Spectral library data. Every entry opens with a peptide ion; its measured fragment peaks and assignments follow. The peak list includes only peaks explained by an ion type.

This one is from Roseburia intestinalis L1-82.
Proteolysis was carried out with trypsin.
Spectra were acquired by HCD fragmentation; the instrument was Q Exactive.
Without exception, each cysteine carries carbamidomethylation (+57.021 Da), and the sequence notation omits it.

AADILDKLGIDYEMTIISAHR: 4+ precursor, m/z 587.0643
175.119 32 y1
183.113 3 IS-H2O internal
187.071 6 AD internal
187.144 9 TI-CO internal
199.180 15 IL-CO internal
201.123 60 IS internal
215.085 4 MT-H2O internal
215.139 10 TI internal
227.175 11 IL internal
229.118 21 DI internal
230.113 7 a3
233.096 4 MT internal
244.129 7 DK internal
251.102 14 DY-CO internal
258.108 72 b3
261.089 2 EM internal
265.118 3 YE-CO internal
279.098 7 DY internal
292.169 9 y5++
293.113 10 YE internal
295.151 4 y2-NH3
300.155 7 ADI internal
312.178 8 y2
342.202 3 DIL internal
343.197 15 a4
348.711 3 y6++
357.213 7 LDK internal
371.192 12 b4
383.214 21 y3
399.226 3 LGID internal
408.140 3 DYE internal
414.234 3 DKLG internal
453.221 3 y4-NH3
464.756 3 y8++
470.247 97 y4
470.298 10 ILDK internal
484.275 2 b5
565.317 3 y5-H2O
566.303 3 y5-NH3
583.331 100 y5
696.414 42 y6
797.463 50 y7
928.503 22 y8
1057.542 7 y9
1220.615 3 y10
Posterior probability: 99%

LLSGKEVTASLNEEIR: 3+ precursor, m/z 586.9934
145.097 6 TA-CO internal
158.092 7 y1-NH3
173.092 7 TA internal
173.128 27 LS-CO internal
175.119 34 y1
183.113 6 LS-H2O internal
186.123 12 GK internal
199.180 100 a2
200.139 12 LN-CO internal
201.123 18 LS internal
215.139 9 EI-CO internal
227.175 31 b2
228.134 10 LN internal
229.118 7 EV internal
243.134 5 EI internal
244.092 6 NE internal
271.176 3 y2-NH3
273.156 13 SGK internal
288.202 36 y2
315.166 5 GKE internal
357.212 7 KEV internal
373.135 6 NEE internal
386.238 3 LSGK internal
402.197 20 SGKE internal
417.244 17 y3
484.774 5 b10-H2O++
528.278 3 y4-H2O
546.287 24 y4
628.365 6 b6
643.303 15 y5-NH3
660.330 85 y5
727.433 7 b7
757.894 3 y14-H2O++
766.896 7 y14++
773.415 19 y6
810.471 6 b8-H2O
823.437 3 y15++
828.480 5 b8
860.446 38 y7
899.516 7 b9
931.482 29 y8
968.542 6 b10-H2O
986.556 9 b10
1032.530 29 y9
1131.602 16 y10
1260.644 13 y11
Posterior probability: 99%

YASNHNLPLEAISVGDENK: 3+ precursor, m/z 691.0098
147.113 16 y1
157.134 18 AI-CO internal
159.113 11 SV-CO internal
173.056 5 GD internal
173.092 11 EA-CO internal
173.129 5 IS-CO internal
183.113 15 IS-H2O internal
183.149 28 LP-CO internal
185.129 14 AI internal
187.108 8 SV internal
200.139 5 NL-CO internal
201.087 9 EA internal
201.124 11 IS internal
202.082 4 SN internal
207.113 19 a2
211.144 23 LP internal
215.139 4 LE-CO internal
216.098 5 EN-CO internal
217.082 4 DE-CO internal
228.134 12 NL internal
235.108 17 b2
243.134 4 LE internal
244.093 13 EN internal
244.129 14 y2-NH3
245.077 13 DE internal
261.155 36 y2
272.124 4 VGD internal
302.099 4 GDE internal
314.171 5 LEA internal
340.186 27 PLE internal
372.188 13 y3-H2O
390.197 16 y3
400.688 3 b7++
411.224 18 PLEA internal
440.702 4 b8-NH3++
449.215 16 b8++
453.185 5 SNHN internal
505.226 10 y4
505.757 10 b9++
562.247 76 y5
570.279 10 b10++
570.779 10 b10++ isotope
605.791 4 b11++
661.315 32 y6
687.285 21 b6
748.347 100 y7
772.376 10 a7
783.344 11 b7-NH3
800.368 68 b7
861.431 27 y8
932.470 14 y9
1010.510 17 b9
1061.510 19 y10
1139.551 18 b10
1210.587 20 b11
Posterior probability: 99%

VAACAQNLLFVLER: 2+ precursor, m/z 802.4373
115.087 12 AA-CO internal
120.081 100 imm. F
133.043 32 imm. C(cam)
143.082 7 AA internal
143.118 41 a2
171.113 88 b2
175.119 68 y1
199.181 11 LL-CO internal
204.080 18 AC-CO internal
215.139 19 LE-CO internal
227.175 14 LL internal
228.134 16 NL internal
232.075 54 AC internal
242.150 58 b3
243.108 8 QN internal
243.134 12 LE internal
303.112 37 AAC internal
304.161 24 y2
341.219 10 NLL internal
360.134 19 CAQ internal
374.149 16 AACA internal
402.181 11 b4
417.245 65 y3
431.171 6 ACAQ internal
502.297 6 y8++
516.317 32 y4
663.384 66 y5
776.467 57 y6
889.549 43 y7
1003.593 77 y8
1114.622 13 y9-NH3
1131.656 74 y9
1202.690 92 y10
1362.719 43 y11
1433.758 12 y12
1434.764 13 y12 isotope
Posterior probability: 99%

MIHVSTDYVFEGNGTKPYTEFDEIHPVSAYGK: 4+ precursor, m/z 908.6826
249.123 2 FE-CO internal
251.102 5 DY-CO internal
251.150 12 IH internal
261.123 6 PY internal
263.139 6 y5++
277.118 7 FE internal
279.098 4 DY internal
284.160 7 PVS internal
286.103 6 STD-H2O internal
304.113 11 STD internal
350.218 4 IHV internal
355.197 7 PVSA internal
361.197 4 y7++
364.180 15 b3-H2O
367.198 12 y3
378.165 2 DYV internal
380.144 2 TDY internal
380.193 4 EIH internal
382.190 100 b3
392.144 3 EFD internal
420.722 5 y8-H2O++
429.727 13 y8++
438.234 7 y4
453.264 8 a4
467.177 9 STDY internal
481.260 23 b4
490.269 4 TKPY internal
491.212 5 PYTE internal
518.261 6 PVSAY internal
525.268 16 y5
568.290 6 b5
624.334 5 y6
703.375 4 y7-H2O
721.387 80 y7
753.307 7 PYTEFD internal
784.366 12 b7
840.441 8 y8-H2O
847.648 5 y30++++
847.901 6 y30++++ isotope
848.152 8 y30++++ 2nd isotope
858.447 22 y8
919.432 2 a8
926.943 14 y16++
947.427 16 b8
971.535 5 y9
990.986 6 y17++
1046.497 20 b9
1051.152 7 y28+++
1100.571 7 y10
1155.554 9 y21++
1193.565 6 b10
1211.555 5 y22-NH3++
1215.601 5 y11
1220.072 6 y22++
1266.577 4 b22++
1293.614 10 y23++
1322.601 7 b11
1362.664 4 y12
1592.754 4 y14
1651.755 4 b15
1852.870 17 y16
Posterior probability: 99%